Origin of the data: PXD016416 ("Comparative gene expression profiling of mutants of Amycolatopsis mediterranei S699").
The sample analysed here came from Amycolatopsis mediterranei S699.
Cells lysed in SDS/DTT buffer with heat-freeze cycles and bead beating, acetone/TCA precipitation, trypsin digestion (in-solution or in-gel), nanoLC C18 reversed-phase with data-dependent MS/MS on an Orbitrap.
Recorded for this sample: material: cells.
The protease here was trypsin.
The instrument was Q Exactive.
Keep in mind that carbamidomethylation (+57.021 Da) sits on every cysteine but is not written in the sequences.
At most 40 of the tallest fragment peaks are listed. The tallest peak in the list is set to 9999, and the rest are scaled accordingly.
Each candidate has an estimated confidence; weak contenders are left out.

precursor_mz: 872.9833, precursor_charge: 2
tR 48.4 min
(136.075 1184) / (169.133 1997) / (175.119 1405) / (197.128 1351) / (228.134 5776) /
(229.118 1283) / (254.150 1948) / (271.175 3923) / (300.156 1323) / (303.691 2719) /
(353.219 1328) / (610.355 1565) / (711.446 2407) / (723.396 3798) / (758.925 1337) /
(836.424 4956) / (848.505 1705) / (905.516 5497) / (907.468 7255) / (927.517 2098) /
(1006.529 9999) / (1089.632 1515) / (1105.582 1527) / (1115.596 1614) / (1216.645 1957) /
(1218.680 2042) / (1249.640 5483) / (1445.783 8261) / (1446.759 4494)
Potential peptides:
1) DIAAGVEALGHPLVAGVR: 90%
Mods: none
Calculated mass: 1743.9632 Da
Error: -6.4 ppm
Matched intensity: 33%
Organism: Amycolatopsis mediterranei
Observed mass: 1743.952 Da
Residues the ladder does not order: D1-I2, A4-V6, A8-L9, P12-V17
Marked peaks: {"175.119": "y1", "229.118": "b2", "300.156": "b3", "711.446": "y7", "723.396": "y15++", "758.925": "y16++", "848.505": "y8", "905.516": "y9", "1089.632": "y11", "1218.680": "y12", "1445.783": "y15"}
Likely also present: GLGAPVGSVVAGSAAFVER (2+), giving b3 228.134, y8 836.424, y10 1006.529, y13 1249.640